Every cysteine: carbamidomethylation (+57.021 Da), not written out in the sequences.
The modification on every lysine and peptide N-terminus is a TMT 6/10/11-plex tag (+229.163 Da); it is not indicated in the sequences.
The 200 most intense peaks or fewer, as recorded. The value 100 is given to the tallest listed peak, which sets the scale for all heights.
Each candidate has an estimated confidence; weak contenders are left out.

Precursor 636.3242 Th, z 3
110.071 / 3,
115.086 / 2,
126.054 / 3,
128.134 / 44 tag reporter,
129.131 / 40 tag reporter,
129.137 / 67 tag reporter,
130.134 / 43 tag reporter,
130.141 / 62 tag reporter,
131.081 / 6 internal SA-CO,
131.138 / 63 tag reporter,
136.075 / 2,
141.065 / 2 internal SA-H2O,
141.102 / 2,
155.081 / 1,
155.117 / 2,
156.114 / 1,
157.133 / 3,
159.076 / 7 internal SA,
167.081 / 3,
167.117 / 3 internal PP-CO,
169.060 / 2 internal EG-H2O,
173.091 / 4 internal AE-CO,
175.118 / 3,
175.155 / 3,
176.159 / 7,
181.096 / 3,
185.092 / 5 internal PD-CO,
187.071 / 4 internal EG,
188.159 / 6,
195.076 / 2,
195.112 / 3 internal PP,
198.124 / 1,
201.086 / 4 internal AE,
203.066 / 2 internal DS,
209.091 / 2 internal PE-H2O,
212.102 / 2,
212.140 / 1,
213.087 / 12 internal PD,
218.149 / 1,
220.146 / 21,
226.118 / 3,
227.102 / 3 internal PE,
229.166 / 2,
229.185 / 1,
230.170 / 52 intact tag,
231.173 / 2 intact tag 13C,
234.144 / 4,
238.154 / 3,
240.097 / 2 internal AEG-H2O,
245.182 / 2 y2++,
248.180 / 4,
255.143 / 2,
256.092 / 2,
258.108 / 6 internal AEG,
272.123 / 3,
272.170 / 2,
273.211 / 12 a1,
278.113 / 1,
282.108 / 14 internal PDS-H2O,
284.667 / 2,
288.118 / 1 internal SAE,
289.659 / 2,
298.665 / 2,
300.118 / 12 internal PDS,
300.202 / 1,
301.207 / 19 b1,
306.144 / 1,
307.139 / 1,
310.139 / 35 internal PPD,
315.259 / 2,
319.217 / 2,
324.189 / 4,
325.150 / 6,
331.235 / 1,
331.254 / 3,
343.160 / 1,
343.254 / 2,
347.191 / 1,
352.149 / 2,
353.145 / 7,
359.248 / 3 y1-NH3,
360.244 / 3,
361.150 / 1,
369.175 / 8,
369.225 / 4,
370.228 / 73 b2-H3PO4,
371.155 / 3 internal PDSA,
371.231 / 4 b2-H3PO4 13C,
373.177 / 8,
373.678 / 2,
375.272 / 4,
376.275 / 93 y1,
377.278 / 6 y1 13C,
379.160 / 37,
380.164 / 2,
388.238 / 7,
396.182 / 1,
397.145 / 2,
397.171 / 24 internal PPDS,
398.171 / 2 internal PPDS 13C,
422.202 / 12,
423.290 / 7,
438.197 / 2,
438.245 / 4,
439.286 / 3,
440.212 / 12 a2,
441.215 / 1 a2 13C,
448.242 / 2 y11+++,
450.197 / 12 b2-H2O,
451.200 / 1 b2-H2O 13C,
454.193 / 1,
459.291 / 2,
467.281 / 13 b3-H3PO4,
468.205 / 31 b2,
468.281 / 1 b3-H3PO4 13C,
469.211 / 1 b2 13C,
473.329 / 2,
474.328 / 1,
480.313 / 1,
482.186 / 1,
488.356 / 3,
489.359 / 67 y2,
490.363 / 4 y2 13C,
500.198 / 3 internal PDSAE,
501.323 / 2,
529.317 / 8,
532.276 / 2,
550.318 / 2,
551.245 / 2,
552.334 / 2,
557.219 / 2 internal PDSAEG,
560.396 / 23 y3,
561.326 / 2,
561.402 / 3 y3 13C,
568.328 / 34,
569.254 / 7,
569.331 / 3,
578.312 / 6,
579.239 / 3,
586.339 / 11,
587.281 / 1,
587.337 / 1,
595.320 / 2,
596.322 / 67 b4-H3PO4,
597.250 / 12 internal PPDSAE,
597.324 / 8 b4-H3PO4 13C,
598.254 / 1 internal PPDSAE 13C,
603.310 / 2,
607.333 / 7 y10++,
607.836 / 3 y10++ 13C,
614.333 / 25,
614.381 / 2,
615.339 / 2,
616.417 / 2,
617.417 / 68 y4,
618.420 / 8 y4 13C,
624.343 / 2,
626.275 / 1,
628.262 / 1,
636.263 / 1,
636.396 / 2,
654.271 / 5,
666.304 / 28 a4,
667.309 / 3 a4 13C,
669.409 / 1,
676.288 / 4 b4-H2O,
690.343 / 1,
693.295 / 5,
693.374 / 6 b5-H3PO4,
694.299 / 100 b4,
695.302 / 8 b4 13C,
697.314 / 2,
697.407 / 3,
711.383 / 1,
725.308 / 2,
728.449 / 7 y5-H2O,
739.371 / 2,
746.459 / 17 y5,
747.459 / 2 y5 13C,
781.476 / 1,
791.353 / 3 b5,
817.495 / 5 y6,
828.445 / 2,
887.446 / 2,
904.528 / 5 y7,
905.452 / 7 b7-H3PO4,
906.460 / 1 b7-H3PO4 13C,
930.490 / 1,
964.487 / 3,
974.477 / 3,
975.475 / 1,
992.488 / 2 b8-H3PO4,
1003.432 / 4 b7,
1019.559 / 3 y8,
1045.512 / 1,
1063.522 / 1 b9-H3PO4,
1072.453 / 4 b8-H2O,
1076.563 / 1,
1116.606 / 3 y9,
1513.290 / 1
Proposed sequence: AS(+79.97)PEPPDSAEGALK (99%)
Modifications: phosphorylation on S2; Formula: C74[13C]8H134N17[15N]2O30P; Monoisotopic mass: 1905.9491 Da; Bonds covered: 13 of 13; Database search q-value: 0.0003; Source protein: Probable E3 ubiquitin-protein ligase IRF2BPL (IRF2BPL, Q9H1B7)

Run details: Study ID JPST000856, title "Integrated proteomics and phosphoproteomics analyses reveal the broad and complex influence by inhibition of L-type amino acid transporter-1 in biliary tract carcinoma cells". Sample species: Homo sapiens. Conditions of this sample: strain: KKU-213; material: biliary tract cancer cells; extract: IMAC phosphopeptide enrichment. The protease here was trypsin. MS used: Q Exactive.